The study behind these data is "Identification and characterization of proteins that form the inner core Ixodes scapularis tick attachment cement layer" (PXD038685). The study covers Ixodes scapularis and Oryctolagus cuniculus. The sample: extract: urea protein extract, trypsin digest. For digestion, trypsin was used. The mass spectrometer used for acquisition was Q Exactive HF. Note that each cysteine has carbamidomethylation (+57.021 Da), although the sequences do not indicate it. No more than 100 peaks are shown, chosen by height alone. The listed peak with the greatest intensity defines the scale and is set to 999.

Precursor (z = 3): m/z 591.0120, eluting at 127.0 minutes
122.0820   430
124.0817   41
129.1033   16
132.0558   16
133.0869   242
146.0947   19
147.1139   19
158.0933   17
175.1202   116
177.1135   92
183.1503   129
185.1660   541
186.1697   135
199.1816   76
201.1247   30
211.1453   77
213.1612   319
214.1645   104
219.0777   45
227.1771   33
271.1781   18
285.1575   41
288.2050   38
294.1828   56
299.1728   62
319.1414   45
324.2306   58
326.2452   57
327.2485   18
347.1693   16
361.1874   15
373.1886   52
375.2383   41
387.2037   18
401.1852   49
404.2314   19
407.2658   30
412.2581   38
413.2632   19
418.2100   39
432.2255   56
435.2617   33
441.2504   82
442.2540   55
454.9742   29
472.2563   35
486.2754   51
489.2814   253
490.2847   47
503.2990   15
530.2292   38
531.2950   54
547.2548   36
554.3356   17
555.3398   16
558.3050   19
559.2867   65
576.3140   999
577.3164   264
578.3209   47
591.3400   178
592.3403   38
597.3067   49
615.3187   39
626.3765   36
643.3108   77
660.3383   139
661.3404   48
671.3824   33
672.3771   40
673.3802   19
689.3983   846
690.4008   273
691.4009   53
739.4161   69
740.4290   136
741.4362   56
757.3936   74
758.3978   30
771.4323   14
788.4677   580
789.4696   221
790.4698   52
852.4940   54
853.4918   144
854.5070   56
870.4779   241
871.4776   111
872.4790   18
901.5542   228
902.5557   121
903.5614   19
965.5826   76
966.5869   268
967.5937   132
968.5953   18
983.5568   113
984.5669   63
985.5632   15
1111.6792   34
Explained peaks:
m/z 175.1202: y1 +R
m/z 288.2050: y2 +L
m/z 375.2383: y3 +S
m/z 489.2814: y4 +N
m/z 576.3140: y5 +S
m/z 689.3983: y6 +I
m/z 788.4677: y7 +V
m/z 901.5542: y8 +I
m/z 1111.6792: y10 +PI
m/z 285.1575: b3 +IGN
m/z 432.2255: b4 +F
m/z 531.2950: b5 +V
m/z 660.3383: b6 +E
m/z 757.3936: b7 +P
m/z 870.4779: b8 +I
m/z 983.5568: b9 +I
m/z 158.0933: y1-NH3
m/z 271.1781: y2-NH3
m/z 472.2563: y4-NH3
m/z 558.3050: y5-H2O
m/z 559.2867: y5-NH3
m/z 671.3824: y6-H2O
m/z 672.3771: y6-NH3
m/z 771.4323: y7-NH3
m/z 643.3108: b6-NH3
m/z 404.2314: a4
m/z 503.2990: a5
m/z 183.1503: internal PI-CO
m/z 185.1660: internal IV-CO
m/z 199.1816: internal II-CO
m/z 201.1247: internal IS
m/z 211.1453: internal PI
m/z 213.1612: internal IV
m/z 227.1771: internal II
m/z 319.1414: internal GNF
m/z 324.2306: internal PII
m/z 326.2452: internal IIV
m/z 361.1874: internal NFV
m/z 418.2100: internal GNFV
m/z 186.1697: internal IV-CO iso1
m/z 214.1645: internal IV iso1
m/z 327.2485: internal IIV iso1
m/z 490.2847: y4 iso1
m/z 577.3164: y5 iso1
m/z 578.3209: y5 iso2
m/z 661.3404: b6 iso1
m/z 673.3802: y6-NH3 iso1
m/z 690.4008: y6 iso1
m/z 691.4009: y6 iso2
m/z 758.3978: b7 iso1
m/z 789.4696: y7 iso1
m/z 790.4698: y7 iso2
m/z 871.4776: b8 iso1
m/z 872.4790: b8 iso2
m/z 902.5557: y8 iso1
m/z 903.5614: y8 iso2
m/z 984.5669: b9 iso1
m/z 985.5632: b9 iso2
Candidate: IGNFVEPIIVISNSLR, high
Molecular formula: C81H135N21O23
Monoisotopic mass: 1770.0040 Da
Matched intensity: 71%
Bonds covered: 13 of 15
From protein: Secreted protein, putative (8041209, B7QH79)
Position in protein: 222-237
Protein's organism: Ixodes scapularis
Neutral mass: 1770.014 Da
Stretches of unproven order: I1-N3